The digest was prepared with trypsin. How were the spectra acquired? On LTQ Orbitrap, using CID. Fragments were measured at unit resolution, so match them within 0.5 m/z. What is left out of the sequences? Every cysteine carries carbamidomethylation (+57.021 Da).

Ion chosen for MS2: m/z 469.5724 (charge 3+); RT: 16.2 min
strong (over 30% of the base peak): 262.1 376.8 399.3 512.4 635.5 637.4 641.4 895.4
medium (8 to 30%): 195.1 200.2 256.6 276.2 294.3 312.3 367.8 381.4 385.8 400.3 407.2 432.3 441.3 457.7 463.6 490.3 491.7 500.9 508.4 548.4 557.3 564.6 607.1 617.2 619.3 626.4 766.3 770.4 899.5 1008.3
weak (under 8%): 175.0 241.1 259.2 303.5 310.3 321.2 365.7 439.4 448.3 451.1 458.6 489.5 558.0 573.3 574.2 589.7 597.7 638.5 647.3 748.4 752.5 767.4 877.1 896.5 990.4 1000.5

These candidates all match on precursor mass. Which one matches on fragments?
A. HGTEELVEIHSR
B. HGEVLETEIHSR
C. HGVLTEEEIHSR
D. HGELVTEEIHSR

Choice C (HGVLTEEEIHSR). For the b and y ions, the match counts are 18 for A, 17 for B, 27 for C and 20 for D.

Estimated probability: 0.99
Ions assigned: {"175.0": "y1+", "195.1": "b2+", "200.2": "y3++", "256.6": "y4++", "262.1": "y2+", "276.2": "b3-H2O+", "294.3": "b3+", "310.3": "b6-H2O++", "321.2": "y5++", "376.8": "y6-H2O++ or b10-H2O+++", "385.8": "y6++", "399.3": "y3+", "400.3": "y3+ isotope", "407.2": "b4+", "439.4": "b8-H2O++", "441.3": "y7-H2O++", "448.3": "b8++", "463.6": "prec-H2O+++", "490.3": "b5-H2O+", "500.9": "y8++", "508.4": "b5+", "512.4": "y4+", "548.4": "y9-H2O++", "557.3": "y9++", "573.3": "b10++", "607.1": "y10++", "617.2": "b11++", "619.3": "b6-H2O+", "626.4": "y11-H2O++", "635.5": "y11++", "637.4": "b6+", "638.5": "b6+ isotope", "641.4": "y5+", "748.4": "b7-H2O+", "752.5": "y6-H2O+", "766.3": "b7+", "767.4": "b7+ isotope", "770.4": "y6+", "895.4": "b8+", "896.5": "b8+ isotope", "899.5": "y7+", "990.4": "b9-H2O+", "1000.5": "y8+", "1008.3": "b9+"}